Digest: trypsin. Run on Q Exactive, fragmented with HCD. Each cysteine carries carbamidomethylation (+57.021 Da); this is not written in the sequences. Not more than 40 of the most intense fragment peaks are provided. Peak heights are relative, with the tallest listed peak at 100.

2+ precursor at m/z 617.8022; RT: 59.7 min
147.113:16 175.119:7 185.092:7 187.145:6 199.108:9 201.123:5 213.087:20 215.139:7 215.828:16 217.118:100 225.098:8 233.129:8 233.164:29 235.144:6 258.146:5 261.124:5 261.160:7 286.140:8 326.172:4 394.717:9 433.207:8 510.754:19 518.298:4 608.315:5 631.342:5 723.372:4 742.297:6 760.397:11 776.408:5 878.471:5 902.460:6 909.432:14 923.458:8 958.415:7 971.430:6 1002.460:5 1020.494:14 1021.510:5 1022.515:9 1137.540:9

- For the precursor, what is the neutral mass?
  Neutral mass: 1233.590 Da; formula: (m/z − 1.00728) × 2.

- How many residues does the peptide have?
  Its length is 11 residues.

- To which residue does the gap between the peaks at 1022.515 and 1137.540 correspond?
  Observed 115.025, residue mass 115.027, matched to aspartate (D).

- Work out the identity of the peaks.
  b2 (213.087) | y1 (147.113) | y8 (909.432) | y10 (1137.540) | y9 (1022.515) | a2 (185.092) | y6 (723.372) | b3 (326.172)

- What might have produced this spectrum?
  PDLGEINSFDK
ID confidence: 99%
Competing matches: nothing close

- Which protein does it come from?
  Thymosin beta-10 (TMSB10, P21752), residues 5 to 15.

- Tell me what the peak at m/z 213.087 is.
  m/z 213.087 is labelled b2, which refers to the first 2 residues (PD), charge 1+.